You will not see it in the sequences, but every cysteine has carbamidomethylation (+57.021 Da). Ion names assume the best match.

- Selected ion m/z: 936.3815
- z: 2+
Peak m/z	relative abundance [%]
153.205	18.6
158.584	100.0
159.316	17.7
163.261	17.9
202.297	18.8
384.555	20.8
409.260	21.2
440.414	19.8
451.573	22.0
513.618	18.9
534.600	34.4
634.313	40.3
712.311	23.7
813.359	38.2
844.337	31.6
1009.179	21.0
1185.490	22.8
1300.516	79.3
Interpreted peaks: 813.359: b6
Proposed peptide: AYFRQM[Oxidation]CCKTCHGH, possible

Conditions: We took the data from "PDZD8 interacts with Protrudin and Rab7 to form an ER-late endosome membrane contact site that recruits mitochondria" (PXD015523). The biological source of the sample is Homo sapiens. Enzyme used for proteolysis: trypsin. Instrument | Q Exactive Plus. The software merged each recognised isotope cluster into one peak at charge 1.